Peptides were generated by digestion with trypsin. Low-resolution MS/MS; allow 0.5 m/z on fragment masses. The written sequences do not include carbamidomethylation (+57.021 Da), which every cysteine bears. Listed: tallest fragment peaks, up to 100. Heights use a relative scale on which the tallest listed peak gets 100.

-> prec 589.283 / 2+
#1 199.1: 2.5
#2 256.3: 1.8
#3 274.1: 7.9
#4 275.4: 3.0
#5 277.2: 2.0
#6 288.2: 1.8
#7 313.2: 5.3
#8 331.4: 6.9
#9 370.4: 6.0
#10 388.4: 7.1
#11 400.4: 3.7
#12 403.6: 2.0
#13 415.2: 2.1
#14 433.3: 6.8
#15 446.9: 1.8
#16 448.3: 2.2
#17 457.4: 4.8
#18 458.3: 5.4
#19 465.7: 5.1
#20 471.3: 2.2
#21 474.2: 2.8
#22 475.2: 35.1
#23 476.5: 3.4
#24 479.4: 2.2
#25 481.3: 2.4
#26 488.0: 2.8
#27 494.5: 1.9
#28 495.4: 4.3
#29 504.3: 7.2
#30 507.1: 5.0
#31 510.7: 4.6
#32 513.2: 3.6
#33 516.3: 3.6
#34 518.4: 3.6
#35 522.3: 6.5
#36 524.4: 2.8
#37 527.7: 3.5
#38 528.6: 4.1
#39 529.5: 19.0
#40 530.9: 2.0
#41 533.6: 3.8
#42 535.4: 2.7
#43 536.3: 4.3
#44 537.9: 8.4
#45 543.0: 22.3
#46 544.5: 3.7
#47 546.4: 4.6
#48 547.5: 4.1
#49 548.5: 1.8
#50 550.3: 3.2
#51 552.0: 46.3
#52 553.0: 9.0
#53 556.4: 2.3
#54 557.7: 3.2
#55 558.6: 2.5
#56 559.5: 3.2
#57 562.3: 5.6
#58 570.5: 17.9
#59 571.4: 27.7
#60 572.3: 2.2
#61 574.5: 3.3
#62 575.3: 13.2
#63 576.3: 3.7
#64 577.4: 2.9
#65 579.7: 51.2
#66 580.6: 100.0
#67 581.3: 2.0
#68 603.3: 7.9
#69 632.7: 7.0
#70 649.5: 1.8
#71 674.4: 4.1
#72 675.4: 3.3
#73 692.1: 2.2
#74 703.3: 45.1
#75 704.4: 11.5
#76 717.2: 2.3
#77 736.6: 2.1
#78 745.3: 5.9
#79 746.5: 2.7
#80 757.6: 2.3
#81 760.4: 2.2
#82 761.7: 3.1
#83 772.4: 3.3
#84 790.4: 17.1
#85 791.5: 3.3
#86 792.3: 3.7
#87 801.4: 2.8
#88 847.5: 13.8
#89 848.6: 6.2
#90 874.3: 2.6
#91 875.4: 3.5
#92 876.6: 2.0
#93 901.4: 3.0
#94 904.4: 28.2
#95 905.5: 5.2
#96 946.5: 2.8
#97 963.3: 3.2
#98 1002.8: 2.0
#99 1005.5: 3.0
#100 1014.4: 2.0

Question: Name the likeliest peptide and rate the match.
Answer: RFEAAGASGGPTG, probability 99%

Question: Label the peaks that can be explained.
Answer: [(274.1, "y3"), (313.2, "y4-H2O"), (415.2, "b3-H2O"), (433.3, "b3"), (475.2, "y6"), (504.3, "b4"), (543.0, "b12-H2O 2+"), (552.0, "b12 2+"), (575.3, "b5"), (576.3, "b5 iso1"), (580.6, "precursor-H2O 2+"), (603.3, "y8"), (674.4, "y9"), (703.3, "b7"), (704.4, "b7 iso1"), (745.3, "y10"), (746.5, "y10 iso1"), (772.4, "b8-H2O"), (790.4, "b8"), (791.5, "b8 iso1"), (847.5, "b9"), (848.6, "b9 iso1"), (904.4, "b10"), (905.5, "b10 iso1")]

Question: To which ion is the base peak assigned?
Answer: m/z 580.6, ion precursor-H2O 2+, the whole peptide after loss of water.

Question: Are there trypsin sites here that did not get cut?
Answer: 1 missed, following R1.

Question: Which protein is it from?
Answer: Carbohydrate-binding module family 19 domain-containing protein (M408DRAFT_327494, A0A0C2WYS8), residues 458 to 470.

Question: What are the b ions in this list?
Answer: b3, b4, b5, b7, b8, b9, b10 and b12.